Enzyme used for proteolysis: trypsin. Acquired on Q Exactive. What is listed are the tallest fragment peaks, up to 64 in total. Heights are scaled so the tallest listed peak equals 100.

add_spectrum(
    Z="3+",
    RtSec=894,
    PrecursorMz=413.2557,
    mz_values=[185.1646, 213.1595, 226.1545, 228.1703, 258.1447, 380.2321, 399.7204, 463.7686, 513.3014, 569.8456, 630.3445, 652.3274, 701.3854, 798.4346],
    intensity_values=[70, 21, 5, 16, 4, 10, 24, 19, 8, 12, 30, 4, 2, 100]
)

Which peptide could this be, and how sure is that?
VLVKPAPKEEK
Confidence in the match: near certain, 99%

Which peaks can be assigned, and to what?
| m/z | ion |
|---|---|
| 185.1646 | a2 |
| 213.1595 | b2 |
| 226.1545 | internal-KP |
| 228.1703 | internal-VK |
| 258.1447 | y2-H2O |
| 380.2321 | y10³⁺ |
| 399.7204 | y7²⁺ |
| 463.7686 | y8²⁺ |
| 513.3014 | y9²⁺ |
| 569.8456 | y10²⁺ |
| 630.3445 | y5 |
| 652.3274 | internal-PAPKEE |
| 701.3854 | y6 |
| 798.4346 | y7 |